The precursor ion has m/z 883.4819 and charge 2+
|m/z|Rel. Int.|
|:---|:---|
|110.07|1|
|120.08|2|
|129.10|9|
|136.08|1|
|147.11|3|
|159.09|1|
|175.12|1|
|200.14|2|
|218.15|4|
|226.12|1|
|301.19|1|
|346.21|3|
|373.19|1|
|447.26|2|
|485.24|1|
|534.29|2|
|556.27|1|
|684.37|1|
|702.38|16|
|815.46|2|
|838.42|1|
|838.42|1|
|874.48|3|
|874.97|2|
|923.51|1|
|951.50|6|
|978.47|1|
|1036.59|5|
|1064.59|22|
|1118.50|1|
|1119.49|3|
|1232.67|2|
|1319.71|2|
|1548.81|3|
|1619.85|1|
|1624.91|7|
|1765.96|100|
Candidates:
* [Delta:H(2)C(2)]-DGRGALQNIIPASTGAAK - 80%
Interpreted peaks:
1765.96,parent
1064.59,b10
702.38,y8
129.10,y1-H2O
1624.91,y17
951.50,b9
1036.59,a10
218.15,y2
147.11,y1
1548.81,b16
874.48,parent-H2O²⁺
346.21,y4
1232.67,b12
200.14,y2-H2O
447.26,y5
815.46,y9
534.29,y6
874.97,parent-NH3²⁺
1319.71,b13
485.24,internal PASTGA
684.37,y8-H2O
1619.85,b17
838.42,b8

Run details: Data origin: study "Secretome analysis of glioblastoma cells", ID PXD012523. Source organism: Homo sapiens. Sample details: strain: LN308 glioblastoma cell line; material: conditioned medium (secretome); medium: serum-free DMEM; extract: ethanol-precipitated proteins, tryptic digest. The digest was prepared with trypsin. Instrument of acquisition: Q Exactive.